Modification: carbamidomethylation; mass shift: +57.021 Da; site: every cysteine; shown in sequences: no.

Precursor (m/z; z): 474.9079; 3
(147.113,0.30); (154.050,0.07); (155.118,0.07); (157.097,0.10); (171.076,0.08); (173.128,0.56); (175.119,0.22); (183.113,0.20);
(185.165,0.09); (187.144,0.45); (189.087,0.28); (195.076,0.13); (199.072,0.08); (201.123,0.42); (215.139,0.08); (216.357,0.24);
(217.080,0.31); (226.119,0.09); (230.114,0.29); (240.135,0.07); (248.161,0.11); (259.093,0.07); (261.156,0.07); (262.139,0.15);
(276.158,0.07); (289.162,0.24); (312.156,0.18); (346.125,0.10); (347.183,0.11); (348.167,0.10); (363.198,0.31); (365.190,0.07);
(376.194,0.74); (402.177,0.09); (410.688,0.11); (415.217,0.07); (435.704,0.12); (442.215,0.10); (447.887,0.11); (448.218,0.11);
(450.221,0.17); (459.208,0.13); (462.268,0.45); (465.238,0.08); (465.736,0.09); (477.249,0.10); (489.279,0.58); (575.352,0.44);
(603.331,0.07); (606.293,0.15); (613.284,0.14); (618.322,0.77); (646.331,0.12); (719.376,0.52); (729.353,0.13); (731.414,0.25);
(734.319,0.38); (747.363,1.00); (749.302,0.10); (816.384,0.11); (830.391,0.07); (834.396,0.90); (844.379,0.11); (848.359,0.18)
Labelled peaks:
* 175.12 = y1
* 363.20 = y3
* 462.27 = y4
* 575.35 = y5
* 749.30 = b8
* 848.36 = b9
Candidate: GNGPHDNGVIVSTR (0.90)
Modifications: none
Calculated mass: 1421.7011 Da
Explained intensity: 12%
Cleavages seen: 5 of 13
Neutral mass: 1421.702 Da

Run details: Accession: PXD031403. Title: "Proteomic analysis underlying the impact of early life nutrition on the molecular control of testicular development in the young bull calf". The specimen is from Bos taurus. Protease used: trypsin. The instrument in this experiment was Q Exactive; ions were fragmented by HCD.